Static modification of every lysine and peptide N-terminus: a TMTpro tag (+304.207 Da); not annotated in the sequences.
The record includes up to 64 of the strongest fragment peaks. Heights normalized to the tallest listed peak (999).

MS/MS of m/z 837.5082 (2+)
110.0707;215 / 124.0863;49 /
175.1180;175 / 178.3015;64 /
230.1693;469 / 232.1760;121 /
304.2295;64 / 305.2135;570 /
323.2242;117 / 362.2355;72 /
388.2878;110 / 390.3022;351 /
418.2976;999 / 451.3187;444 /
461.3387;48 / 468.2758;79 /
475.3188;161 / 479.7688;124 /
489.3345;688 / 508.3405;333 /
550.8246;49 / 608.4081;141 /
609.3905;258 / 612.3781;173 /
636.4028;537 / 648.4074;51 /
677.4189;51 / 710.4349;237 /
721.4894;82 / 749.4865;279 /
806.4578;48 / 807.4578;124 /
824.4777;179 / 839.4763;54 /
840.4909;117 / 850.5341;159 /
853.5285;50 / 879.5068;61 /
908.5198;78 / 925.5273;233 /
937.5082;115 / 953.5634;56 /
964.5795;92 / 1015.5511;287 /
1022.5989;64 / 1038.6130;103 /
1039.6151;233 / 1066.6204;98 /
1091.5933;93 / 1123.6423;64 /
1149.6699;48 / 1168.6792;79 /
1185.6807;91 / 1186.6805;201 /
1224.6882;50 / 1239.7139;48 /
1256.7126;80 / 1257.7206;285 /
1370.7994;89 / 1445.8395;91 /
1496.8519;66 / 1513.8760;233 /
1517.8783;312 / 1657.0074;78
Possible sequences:
#1 LAFLTNTTGK, probability 0.99
Mods: only the fixed ones
Chemical formula: C64[13C]14H130N14[15N]4O21
Mass error: +0.6 ppm
Intensity explained: 54%
Backbone bonds with an ion: 9 of 9
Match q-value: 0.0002
Taxon: Mus musculus
Observed mass: 1673.002 Da
Order not fixed by the main ion series: none
Interpreted peaks:
cleaved tag	305.2135
a1	390.3022
b1	418.2976
y1	451.3187
a2	461.3387
b2	489.3345
y2	508.3405
a3	608.4081
y3	609.3905
b3	636.4028
y4	710.4349
a4	721.4894
b4	749.4865
y5-NH3	807.4578
y5	824.4777
b5	850.5341
y6	925.5273
b6	964.5795
y7	1038.6130
y8	1185.6807
y9	1256.7126

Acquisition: Biological source: Mus musculus. Sample conditions: strain: C57BL/6J; genotype: wild type; mixed in run: ages 6, 15, 24 and 30 months. Cleaved with trypsin. The spectra were recorded on Orbitrap Fusion Lumos.